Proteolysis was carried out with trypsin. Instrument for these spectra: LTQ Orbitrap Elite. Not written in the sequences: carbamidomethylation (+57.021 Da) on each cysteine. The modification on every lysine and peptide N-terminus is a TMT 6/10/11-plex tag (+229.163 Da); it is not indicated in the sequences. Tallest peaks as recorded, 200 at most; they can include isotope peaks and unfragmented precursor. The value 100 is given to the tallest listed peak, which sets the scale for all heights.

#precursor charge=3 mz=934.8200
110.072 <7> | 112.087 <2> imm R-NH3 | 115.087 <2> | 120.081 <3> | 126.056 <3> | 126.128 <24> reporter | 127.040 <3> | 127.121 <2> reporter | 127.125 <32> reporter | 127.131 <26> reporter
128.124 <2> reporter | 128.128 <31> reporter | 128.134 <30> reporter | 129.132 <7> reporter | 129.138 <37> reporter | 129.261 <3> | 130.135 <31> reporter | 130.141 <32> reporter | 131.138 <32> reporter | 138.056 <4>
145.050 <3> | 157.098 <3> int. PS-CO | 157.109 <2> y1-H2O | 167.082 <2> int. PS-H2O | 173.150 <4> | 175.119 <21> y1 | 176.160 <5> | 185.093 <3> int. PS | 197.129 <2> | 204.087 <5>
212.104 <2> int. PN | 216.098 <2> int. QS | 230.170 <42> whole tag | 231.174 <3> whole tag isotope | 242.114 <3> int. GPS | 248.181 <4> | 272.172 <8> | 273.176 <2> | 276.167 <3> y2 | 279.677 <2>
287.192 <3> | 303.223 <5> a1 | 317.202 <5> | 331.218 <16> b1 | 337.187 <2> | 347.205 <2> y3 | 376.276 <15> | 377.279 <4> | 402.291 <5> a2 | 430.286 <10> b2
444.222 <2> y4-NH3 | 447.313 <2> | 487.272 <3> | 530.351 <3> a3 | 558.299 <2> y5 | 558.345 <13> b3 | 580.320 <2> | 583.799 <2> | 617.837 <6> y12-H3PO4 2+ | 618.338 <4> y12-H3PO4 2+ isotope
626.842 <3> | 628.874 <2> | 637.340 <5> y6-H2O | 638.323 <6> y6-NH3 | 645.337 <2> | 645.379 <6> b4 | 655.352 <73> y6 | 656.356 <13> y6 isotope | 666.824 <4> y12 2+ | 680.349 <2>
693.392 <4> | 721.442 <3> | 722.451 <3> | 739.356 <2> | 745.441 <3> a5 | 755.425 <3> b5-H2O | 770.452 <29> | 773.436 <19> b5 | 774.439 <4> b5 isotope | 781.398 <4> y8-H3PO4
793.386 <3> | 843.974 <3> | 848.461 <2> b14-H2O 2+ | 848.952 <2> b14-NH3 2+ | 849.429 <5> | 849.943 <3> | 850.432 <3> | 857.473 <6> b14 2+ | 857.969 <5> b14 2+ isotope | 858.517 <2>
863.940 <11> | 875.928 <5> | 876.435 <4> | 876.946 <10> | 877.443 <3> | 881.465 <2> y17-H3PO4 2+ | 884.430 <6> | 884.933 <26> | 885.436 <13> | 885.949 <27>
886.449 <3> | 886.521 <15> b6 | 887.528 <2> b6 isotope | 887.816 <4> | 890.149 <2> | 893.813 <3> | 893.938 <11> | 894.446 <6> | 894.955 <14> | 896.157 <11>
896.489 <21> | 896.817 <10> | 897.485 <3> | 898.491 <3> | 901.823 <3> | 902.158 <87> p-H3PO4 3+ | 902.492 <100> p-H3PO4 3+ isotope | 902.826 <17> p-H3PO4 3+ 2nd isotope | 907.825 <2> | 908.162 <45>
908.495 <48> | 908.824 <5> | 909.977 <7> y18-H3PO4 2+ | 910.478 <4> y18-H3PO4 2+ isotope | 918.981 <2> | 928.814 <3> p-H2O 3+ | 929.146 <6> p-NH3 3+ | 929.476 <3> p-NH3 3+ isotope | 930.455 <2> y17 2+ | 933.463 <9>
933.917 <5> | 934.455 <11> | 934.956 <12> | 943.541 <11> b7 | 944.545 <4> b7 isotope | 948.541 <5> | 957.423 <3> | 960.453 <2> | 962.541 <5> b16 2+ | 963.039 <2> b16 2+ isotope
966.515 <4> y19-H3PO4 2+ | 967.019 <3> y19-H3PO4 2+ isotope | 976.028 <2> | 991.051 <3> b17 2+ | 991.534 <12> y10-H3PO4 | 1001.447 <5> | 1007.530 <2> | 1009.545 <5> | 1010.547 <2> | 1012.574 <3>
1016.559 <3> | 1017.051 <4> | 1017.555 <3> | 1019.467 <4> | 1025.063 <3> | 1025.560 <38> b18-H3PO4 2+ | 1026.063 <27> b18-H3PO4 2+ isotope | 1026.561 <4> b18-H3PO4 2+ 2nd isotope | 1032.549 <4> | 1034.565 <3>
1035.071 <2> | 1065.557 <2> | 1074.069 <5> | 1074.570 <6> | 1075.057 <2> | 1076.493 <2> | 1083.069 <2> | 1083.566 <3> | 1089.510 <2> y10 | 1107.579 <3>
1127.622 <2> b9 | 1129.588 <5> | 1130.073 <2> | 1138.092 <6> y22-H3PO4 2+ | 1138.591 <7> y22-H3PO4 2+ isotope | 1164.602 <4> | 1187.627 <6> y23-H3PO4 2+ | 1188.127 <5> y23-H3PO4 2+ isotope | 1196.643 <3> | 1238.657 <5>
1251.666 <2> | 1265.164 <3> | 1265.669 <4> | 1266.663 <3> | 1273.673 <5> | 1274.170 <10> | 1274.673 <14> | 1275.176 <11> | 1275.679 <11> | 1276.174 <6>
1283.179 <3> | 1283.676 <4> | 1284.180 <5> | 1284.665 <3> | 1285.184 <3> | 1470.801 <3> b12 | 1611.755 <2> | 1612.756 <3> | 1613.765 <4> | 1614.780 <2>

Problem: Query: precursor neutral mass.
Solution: Evaluating 3 × (m/z − 1.00728) gives 2801.438 Da.

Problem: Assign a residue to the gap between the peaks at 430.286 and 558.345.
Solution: Gap of 128.059 observed, consistent with residue mass 128.059 for glutamine (Q).

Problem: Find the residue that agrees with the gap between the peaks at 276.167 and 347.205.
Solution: Taking the difference yields 71.038, in agreement with alanine (A), residue mass 71.037.

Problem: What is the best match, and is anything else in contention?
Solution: TVQSQIGPSLTESRPLGS(ph)PPNATR - 0.99

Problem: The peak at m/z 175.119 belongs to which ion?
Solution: Identity of m/z 175.119: y1 - the last residue (R), charge 1+.

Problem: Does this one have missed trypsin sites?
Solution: Count: 0.

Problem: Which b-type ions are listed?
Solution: b1, b2, b3, b4, b5, b6, b7, b9, b12, b14, b16 and b17.